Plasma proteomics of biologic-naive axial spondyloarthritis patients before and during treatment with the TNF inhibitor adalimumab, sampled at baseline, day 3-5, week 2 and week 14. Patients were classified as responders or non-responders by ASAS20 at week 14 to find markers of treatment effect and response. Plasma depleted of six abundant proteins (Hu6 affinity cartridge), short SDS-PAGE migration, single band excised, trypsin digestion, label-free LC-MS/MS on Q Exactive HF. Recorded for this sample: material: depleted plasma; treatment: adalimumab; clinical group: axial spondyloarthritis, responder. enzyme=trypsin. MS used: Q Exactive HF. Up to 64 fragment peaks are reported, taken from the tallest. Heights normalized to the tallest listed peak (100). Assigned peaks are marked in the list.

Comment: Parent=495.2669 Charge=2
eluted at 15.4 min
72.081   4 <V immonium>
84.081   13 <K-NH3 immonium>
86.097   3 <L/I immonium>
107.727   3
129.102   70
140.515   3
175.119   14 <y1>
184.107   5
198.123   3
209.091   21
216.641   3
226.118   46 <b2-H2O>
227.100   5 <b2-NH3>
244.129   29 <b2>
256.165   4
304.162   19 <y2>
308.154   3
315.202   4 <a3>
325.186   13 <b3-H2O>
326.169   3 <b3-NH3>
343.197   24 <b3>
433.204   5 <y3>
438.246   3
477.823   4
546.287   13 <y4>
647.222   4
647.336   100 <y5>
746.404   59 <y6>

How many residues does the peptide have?
Residues: 8.

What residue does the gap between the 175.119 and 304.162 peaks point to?
Measured gap 129.043 versus residue mass 129.043: a match to glutamate (E).

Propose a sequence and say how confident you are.
DKVTLEER (near certain)